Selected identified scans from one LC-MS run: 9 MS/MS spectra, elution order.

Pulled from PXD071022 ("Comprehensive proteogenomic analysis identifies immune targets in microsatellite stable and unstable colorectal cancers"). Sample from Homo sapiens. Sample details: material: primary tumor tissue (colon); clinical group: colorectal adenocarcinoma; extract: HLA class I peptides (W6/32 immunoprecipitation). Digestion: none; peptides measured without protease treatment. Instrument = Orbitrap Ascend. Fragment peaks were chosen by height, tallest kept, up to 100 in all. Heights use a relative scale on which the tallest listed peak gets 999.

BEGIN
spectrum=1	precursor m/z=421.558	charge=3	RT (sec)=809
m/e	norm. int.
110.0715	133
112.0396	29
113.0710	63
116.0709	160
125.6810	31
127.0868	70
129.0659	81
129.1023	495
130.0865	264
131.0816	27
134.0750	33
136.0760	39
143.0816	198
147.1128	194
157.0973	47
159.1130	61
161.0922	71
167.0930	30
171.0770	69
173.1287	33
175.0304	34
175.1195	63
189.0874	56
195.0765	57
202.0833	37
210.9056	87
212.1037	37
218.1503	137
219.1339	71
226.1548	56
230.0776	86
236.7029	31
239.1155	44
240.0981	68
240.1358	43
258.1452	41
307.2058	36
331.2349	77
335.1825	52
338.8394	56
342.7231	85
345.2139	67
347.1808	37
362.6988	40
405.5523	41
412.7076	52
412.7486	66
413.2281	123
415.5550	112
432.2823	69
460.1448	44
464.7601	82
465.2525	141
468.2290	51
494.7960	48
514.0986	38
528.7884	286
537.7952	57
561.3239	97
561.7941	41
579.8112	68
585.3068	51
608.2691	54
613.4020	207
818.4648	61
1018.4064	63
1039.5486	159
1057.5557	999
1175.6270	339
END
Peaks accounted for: 147.1128 (y1 +K); 218.1503 (y2 +A); 331.2349 (y3 +I); 432.2823 (y4 +T); 561.3239 (y5 +E); 345.2139 (y6++ +K); 818.4648 (y7 +E); 537.7952 (y9++ +QQ); 1175.6270 (y10 +T); 189.0874 (b2 +ST); 129.1023 (y1-H2O); 130.0865 (y1-NH3); 464.7601 (y8-H2O++); 465.2525 (y8-NH3++); 1057.5557 (y9-NH3); 528.7884 (y9-H2O++); 171.0770 (b2-H2O); 161.0922 (a2); 415.5550 (precursor-H2O+++); 240.1358 (int EK-H2O); 258.1452 (int EK)
Candidate: STQQEKETIAK (0.99)
Modifications: none | Share of listed intensity explained: 55% | Bond coverage: 9 of 10 | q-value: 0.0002 | Precursor neutral mass: 1261.652 Da

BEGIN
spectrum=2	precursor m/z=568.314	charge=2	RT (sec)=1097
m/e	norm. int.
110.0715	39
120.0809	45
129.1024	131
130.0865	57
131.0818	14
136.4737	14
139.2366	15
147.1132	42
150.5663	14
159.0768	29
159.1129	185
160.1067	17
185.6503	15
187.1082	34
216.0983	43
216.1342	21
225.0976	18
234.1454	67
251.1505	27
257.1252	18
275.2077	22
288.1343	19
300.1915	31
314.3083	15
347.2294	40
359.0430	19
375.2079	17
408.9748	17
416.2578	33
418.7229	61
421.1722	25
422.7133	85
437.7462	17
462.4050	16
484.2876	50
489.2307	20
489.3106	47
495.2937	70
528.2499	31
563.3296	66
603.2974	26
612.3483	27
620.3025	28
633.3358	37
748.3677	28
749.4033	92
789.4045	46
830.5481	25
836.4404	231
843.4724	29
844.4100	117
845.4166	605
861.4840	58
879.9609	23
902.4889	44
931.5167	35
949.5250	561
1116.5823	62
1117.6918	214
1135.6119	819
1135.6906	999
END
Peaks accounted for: 147.1132 (y1 +K); 234.1454 (y2 +S); 347.2294 (y3 +L); 484.2876 (y4 +H); 612.3483 (y5 +Q); 749.4033 (y6 +H); 375.2079 (y6++); 836.4404 (y7 +S); 418.7229 (y7++); 949.5250 (y8 +I); 187.1082 (b2 +SV); 300.1915 (b3 +I); 789.4045 (b7); 902.4889 (b8 +L); 129.1024 (y1-H2O); 130.0865 (y1-NH3); 216.1342 (y2-H2O); 931.5167 (y8-H2O); 159.1129 (a2); 110.0715 (immonium H)
Candidate: SVISHQHLSK (0.99)
Modifications: none | Share of listed intensity explained: 32% | Bond coverage: 8 of 9 | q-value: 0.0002 | Precursor neutral mass: 1134.613 Da
Probable co-eluting peptide: ASFDKAKLKK (2+), giving 159.0768 (b2); 275.2077 (y2); 421.1722 (b4); 620.3025 (b6); 830.5481 (y7); 861.4840 (b8)

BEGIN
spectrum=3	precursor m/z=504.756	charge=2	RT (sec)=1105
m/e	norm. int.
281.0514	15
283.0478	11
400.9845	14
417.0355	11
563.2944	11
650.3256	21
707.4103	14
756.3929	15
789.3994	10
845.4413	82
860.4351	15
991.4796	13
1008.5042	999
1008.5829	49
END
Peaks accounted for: 563.2944 (y5); 650.3256 (y6 +S); 756.3929 (b7); 789.3994 (y7-NH3); 860.4351 (y8-NH3); 1008.5042 (precursor)
Candidate: MARSPGRAY (0.90)
Modifications: none | Share of listed intensity explained: 84% | Bond coverage: 3 of 8 | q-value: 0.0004 | Precursor neutral mass: 1007.497 Da

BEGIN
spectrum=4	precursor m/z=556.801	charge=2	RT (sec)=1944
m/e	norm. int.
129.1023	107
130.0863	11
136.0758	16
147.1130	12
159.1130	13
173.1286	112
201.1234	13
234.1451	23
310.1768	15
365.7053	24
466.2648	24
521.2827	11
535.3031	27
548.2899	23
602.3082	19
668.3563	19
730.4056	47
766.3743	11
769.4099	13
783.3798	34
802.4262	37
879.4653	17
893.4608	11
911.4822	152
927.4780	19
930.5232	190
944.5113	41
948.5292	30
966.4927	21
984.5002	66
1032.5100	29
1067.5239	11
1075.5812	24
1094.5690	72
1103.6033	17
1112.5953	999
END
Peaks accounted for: 147.1130 (y1 +K); 234.1451 (y2 +S); 769.4099 (y7); 927.4780 (y9 +SA); 984.5002 (y10 +G); 766.3743 (b8); 879.4653 (b9 +I); 966.4927 (b10 +S); 129.1023 (y1-H2O); 130.0863 (y1-NH3); 548.2899 (precursor-NH3++); 1112.5953 (precursor)
Candidate: KGSAFSTSISK (0.90)
Modifications: none | Share of listed intensity explained: 57% | Bond coverage: 6 of 10 | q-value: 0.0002 | Precursor neutral mass: 1111.587 Da

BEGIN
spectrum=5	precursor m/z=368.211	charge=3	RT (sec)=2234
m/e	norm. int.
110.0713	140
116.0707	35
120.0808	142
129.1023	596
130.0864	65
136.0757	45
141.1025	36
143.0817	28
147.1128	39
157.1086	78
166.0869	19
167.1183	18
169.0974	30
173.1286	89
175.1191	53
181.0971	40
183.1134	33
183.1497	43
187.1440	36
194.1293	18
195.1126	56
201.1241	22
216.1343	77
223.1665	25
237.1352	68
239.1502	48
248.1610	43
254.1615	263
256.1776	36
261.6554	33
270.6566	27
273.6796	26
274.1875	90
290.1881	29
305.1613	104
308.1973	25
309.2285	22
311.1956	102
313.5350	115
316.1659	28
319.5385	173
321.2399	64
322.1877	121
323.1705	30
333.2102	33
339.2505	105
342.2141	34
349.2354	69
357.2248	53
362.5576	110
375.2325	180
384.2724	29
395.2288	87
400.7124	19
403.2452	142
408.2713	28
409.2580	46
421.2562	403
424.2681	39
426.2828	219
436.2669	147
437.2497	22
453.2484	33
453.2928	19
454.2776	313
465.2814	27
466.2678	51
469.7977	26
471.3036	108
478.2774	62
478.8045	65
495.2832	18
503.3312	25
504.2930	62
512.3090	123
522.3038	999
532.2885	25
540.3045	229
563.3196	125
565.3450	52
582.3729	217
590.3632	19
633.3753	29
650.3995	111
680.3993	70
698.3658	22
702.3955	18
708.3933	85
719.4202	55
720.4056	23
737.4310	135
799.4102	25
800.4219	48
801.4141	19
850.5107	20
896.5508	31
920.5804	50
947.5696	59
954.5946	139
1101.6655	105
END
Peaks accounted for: 147.1128 (y1 +K); 248.1610 (y2 +T); 395.2288 (y3 +F); 466.2678 (y4 +A); 563.3196 (y5 +P); 256.1776 (b2 +RV); 403.2452 (b3 +F); 540.3045 (b4 +H); 270.6566 (b4++); 708.3933 (b6 +PA); 129.1023 (y1-H2O); 130.0864 (y1-NH3); 116.0707 (y2-NH3++); 239.1502 (b2-NH3); 120.0808 (b2-NH3++); 512.3090 (a4); 680.3993 (a6); 316.1659 (int PAF); 110.0713 (immonium H)
Candidate: RVFHPAFTK (0.99)
Modifications: none | Share of listed intensity explained: 25% | Bond coverage: 7 of 8 | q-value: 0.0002 | Precursor neutral mass: 1101.611 Da
Probable co-eluting peptide: RPLSKTVRF (3+), giving 166.0869 (y1); 254.1615 (b2); 322.1877 (y2); 421.2562 (y3); 454.2776 (b4); 522.3038 (y4); 582.3729 (b5); 650.3995 (y5); 737.4310 (y6); 850.5107 (y7); 947.5696 (y8)

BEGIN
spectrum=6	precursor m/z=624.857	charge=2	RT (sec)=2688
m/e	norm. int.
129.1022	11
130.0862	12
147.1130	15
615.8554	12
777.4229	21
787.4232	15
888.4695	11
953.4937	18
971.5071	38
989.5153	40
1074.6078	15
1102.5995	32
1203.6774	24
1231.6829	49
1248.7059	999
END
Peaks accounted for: 147.1130 (y1 +K); 787.4232 (b7); 888.4695 (b8 +T); 989.5153 (b9 +T); 1102.5995 (b10 +L); 129.1022 (y1-H2O); 130.0862 (y1-NH3); 1074.6078 (y10-H2O); 971.5071 (b9-H2O); 615.8554 (precursor-H2O++); 1248.7059 (precursor)
Candidate: RIFGQANTTLK (0.90)
Modifications: none | Share of listed intensity explained: 91% | Bond coverage: 4 of 10 | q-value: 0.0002 | Precursor neutral mass: 1247.699 Da

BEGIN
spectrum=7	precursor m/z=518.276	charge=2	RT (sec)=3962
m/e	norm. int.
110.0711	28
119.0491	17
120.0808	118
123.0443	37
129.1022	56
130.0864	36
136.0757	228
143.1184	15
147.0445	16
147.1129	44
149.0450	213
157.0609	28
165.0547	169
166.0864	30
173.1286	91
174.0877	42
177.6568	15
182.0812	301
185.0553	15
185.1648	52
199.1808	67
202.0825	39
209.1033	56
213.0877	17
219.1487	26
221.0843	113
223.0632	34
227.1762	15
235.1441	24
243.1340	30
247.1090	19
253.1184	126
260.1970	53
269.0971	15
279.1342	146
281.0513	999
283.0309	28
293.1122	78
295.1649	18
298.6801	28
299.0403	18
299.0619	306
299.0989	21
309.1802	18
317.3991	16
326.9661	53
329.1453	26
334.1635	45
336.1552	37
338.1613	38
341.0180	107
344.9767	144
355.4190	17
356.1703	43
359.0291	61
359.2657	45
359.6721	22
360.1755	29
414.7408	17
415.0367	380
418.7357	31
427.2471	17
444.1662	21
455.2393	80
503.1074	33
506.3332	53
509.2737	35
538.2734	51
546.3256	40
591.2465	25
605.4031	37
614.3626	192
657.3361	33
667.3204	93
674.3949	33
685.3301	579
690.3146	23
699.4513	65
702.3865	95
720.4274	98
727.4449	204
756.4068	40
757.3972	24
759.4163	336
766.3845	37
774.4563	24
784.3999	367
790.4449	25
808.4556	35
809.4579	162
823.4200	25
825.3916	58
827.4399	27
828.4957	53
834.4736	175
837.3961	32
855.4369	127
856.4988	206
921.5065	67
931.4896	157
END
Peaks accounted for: 147.1129 (y1 +K); 260.1970 (y2 +L); 359.2657 (y3 +V); 506.3332 (y4 +F); 605.4031 (y5 +V); 720.4274 (y6 +D); 834.4736 (y7 +N); 921.5065 (y8 +S); 202.0825 (b2 +NS); 129.1022 (y1-H2O); 130.0864 (y1-NH3); 185.0553 (b2-NH3); 299.0989 (b3-NH3); 174.0877 (a2); 509.2737 (precursor-H2O++); 120.0808 (immonium F)
Candidate: NSNDVFVLK (0.90)
Modifications: none | Share of listed intensity explained: 11% | Bond coverage: 8 of 8 | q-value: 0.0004 | Precursor neutral mass: 1034.537 Da

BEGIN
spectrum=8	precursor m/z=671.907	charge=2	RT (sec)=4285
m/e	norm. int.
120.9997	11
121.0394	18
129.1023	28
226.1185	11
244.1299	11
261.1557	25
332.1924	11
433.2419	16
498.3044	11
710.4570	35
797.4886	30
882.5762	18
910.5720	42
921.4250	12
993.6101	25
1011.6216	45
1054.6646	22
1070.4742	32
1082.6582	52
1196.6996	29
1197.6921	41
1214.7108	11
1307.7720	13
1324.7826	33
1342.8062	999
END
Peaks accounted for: 261.1557 (y2 +NK); 332.1924 (y3 +A); 433.2419 (y4 +T); 498.3044 (b4); 710.4570 (b6 +LV); 797.4886 (b7 +S); 910.5720 (b8 +I); 1011.6216 (b9 +T); 1082.6582 (b10 +A); 1196.6996 (b11 +N); 129.1023 (y1-H2O); 244.1299 (y2-NH3); 993.6101 (b9-H2O); 882.5762 (a8); 1054.6646 (a10); 1342.8062 (precursor)
Candidate: RVLELVSITANK (0.99)
Modifications: none | Share of listed intensity explained: 88% | Bond coverage: 7 of 11 | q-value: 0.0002 | Precursor neutral mass: 1341.799 Da

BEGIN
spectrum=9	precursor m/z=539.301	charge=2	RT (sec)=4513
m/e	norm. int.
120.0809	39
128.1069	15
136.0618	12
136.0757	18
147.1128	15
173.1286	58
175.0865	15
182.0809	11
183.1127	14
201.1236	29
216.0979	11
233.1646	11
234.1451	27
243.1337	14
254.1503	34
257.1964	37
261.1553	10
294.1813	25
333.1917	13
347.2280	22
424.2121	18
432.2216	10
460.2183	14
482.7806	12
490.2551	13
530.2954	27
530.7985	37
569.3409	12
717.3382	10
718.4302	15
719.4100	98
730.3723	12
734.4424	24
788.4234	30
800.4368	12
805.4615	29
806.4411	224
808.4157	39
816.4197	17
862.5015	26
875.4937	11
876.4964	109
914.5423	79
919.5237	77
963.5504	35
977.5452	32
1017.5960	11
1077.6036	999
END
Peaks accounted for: 147.1128 (y1 +K); 294.1813 (y2 +F); 734.4424 (y6); 862.5015 (y7 +Q); 963.5504 (y8 +T); 216.0979 (b2 +NT); 530.2954 (precursor-H2O++); 120.0809 (immonium F)
Candidate: NTQDVLIFK (0.90)
Modifications: none | Share of listed intensity explained: 8% | Bond coverage: 5 of 8 | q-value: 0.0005 | Precursor neutral mass: 1076.587 Da